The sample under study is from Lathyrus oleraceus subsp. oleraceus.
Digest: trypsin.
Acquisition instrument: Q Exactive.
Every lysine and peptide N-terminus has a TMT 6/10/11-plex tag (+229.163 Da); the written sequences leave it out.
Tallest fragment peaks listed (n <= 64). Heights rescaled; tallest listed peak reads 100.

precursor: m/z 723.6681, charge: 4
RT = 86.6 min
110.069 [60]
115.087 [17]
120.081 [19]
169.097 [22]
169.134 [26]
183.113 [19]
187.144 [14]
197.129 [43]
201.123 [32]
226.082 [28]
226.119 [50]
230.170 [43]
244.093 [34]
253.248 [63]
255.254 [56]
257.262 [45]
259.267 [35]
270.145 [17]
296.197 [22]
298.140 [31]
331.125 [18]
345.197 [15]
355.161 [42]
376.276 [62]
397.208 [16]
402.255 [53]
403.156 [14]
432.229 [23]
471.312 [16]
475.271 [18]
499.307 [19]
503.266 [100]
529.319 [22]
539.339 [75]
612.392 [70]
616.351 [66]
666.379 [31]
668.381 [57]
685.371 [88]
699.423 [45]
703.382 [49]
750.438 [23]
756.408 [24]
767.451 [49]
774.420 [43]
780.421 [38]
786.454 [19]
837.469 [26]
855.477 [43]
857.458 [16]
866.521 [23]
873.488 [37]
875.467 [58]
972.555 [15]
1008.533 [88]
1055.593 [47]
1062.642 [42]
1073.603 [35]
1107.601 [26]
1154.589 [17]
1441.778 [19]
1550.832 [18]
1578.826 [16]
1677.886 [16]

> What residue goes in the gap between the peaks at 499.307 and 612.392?
The distance between the peaks is 113.085, which fits the residue mass of leucine or isoleucine (L/I), 113.084.

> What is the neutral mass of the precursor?
From (m/z − 1.00728) × 4 we get 2890.643 Da.

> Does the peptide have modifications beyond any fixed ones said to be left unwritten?
None to report.

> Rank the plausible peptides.
ATPLSSSVTISLSNELPVVVEYK - 0.99

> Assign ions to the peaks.
y2 at 539.339, b4 at 612.392, y1 at 376.276, y3 at 668.381, b2 at 402.255, y4 at 767.451, b9-18 at 1055.593, b5 at 699.423, intact tag at 230.170, b7-18 at 855.477, y7 at 1062.642, b7 at 873.488, b9 at 1073.603, y5 at 866.521, int. PVV at 296.197, b3 at 499.307, b6 at 786.454, int. SNE at 331.125, a3 at 471.312, b8 at 972.555

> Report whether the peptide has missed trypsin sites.
Missed sites: 0.